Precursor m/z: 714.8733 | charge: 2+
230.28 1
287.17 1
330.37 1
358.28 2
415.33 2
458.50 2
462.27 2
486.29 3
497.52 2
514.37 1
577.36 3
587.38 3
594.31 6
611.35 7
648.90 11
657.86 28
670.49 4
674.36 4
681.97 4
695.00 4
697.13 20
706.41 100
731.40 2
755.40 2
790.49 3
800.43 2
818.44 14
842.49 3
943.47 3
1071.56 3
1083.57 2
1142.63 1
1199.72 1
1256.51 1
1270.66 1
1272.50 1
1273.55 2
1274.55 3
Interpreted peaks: {"818.44": "b8", "648.90": "b13++", "611.35": "y6", "594.31": "y6-NH3", "674.36": "b6", "587.38": "b5", "790.49": "a8", "486.29": "b4", "1071.56": "y12", "842.49": "y9", "943.47": "y10", "800.43": "b8-H2O", "731.40": "b7", "358.28": "b2", "1083.57": "b11", "287.17": "b1", "514.37": "y5"}
Suggested sequence: (tmt)-GAGATSGSPPAGRN (very high, 99%)
Modified residues: a TMT 6/10/11-plex tag on the N-terminus | Elemental formula: C55[13C]4H98N19[15N]O21 | Error: +0.0 ppm | Intensity explained: 28% | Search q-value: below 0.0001

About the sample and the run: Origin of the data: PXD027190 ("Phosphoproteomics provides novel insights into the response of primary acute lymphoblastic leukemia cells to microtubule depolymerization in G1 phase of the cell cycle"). The sample comes from Homo sapiens. Experimental condition: strain: ALL-5 primary acute lymphoblastic leukemia cells; material: cells (G1 phase, elutriated); health: acute lymphoblastic leukemia; medium: Iscove's Modified Dulbecco's Medium with supplements; extract: phosphopeptide enriched (TiO2 and Fe-NTA). Proteins were proteolysed with trypsin. Which instrument? Orbitrap Fusion Lumos. Fragments were measured at unit resolution, so match them within 0.5 m/z.